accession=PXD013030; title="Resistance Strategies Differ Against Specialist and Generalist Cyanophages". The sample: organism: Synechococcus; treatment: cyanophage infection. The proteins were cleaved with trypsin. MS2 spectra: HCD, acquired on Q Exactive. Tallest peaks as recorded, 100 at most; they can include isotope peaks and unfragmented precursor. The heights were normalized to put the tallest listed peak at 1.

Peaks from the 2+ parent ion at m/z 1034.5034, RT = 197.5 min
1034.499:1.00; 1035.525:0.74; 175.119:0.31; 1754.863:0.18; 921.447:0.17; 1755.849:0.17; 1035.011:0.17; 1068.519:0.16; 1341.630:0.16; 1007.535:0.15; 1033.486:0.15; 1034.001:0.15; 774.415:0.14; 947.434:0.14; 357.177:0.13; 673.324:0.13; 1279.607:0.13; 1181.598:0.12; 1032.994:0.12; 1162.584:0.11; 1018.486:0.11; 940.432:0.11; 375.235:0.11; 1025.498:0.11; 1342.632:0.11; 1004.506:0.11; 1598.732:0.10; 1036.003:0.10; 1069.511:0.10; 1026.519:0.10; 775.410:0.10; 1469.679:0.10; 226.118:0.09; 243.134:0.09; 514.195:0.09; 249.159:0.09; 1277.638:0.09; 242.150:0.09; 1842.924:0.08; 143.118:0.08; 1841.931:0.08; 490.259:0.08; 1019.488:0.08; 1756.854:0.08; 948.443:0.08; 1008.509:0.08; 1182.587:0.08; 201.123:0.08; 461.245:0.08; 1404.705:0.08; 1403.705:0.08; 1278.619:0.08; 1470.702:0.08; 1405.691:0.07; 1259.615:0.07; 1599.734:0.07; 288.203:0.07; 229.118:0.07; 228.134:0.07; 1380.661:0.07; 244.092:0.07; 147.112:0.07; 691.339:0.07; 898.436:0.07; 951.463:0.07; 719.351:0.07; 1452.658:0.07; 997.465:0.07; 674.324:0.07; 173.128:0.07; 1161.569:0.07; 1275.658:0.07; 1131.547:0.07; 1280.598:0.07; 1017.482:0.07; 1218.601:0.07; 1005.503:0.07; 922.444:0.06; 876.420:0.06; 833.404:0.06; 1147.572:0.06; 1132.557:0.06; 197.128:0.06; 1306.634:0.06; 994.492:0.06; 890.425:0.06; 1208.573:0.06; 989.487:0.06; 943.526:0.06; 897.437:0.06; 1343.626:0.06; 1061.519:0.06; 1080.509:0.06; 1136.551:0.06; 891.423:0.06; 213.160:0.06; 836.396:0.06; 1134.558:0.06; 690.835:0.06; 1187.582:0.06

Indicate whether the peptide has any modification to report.
Yes, as follows: carbamidomethylation on C8 and oxidation on M11.

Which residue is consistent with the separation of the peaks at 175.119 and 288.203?
The observed gap, 113.084, agrees with the residue mass of leucine or isoleucine (L/I), 113.084.

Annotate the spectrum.
175.12 → y1+ +R
288.20 → y2+ +L
375.24 → y3+ +S
490.26 → y4+ +D
774.42 → y7+ +GNL
921.45 → y8+ +M(+15.99)
1068.52 → y9+ +F
1181.60 → y10+ +L
1341.63 → y11+ +C(+57.02)
1469.68 → y12+ +Q
1598.73 → y13+ +E
229.12 → b2+ +ID
357.18 → b4+ +AG
1277.64 → y11-CH4SO+
1405.69 → y12-CH4SO+
1452.66 → y12-NH3+
201.12 → a2+
1025.50 → p-H2O++
1034.50 → p++
242.15 → internal AGL
244.09 → internal DAG
922.44 → y8+ isotope
1342.63 → y11+ isotope
1343.63 → y11+ 2nd isotope
1599.73 → y13+ isotope

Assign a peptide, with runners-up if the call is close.
IDAGLEQC(+57.02)LFM(+15.99)GNLDSLR
Assignment confidence: 0.90
Next best: none in contention

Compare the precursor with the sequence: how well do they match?
+7.6 ppm, based on a calculated m/z of 1034.4955.

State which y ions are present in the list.
y1, y2, y3, y4, y7, y8, y9, y10, y11, y12 and y13.

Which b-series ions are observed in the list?
b2 and b4.